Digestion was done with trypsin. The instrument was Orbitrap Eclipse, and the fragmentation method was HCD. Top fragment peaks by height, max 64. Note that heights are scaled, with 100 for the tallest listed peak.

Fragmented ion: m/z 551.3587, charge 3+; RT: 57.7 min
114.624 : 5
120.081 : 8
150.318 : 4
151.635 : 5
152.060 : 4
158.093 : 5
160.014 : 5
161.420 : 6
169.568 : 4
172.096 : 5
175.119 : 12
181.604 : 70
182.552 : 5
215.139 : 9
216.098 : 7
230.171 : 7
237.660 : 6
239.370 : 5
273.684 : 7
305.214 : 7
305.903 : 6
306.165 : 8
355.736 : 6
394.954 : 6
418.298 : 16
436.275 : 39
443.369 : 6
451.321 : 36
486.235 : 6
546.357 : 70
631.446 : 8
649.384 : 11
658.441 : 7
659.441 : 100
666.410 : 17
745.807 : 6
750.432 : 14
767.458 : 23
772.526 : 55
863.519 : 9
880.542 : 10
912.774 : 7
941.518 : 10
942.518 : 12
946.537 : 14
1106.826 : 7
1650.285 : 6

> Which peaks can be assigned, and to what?
659.441 (b3); 546.357 (b2); 772.526 (b4); 451.321 (y1); 767.458 (y4); 666.410 (y3); 418.298 (b1); 750.432 (y4-NH3); 649.384 (y3-NH3); 880.542 (y5); 215.139 (LT internal); 863.519 (y5-NH3); 631.446 (a3); 216.098 (TN internal); 305.214 (cleaved tag)

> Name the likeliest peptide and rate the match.
(tmtpro)-LQILLTNTK(tmtpro)
Confidence: 99%
Close rivals: none close

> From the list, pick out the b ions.
b1, b2, b3 and b4.

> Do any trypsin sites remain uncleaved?
Missed sites: 0.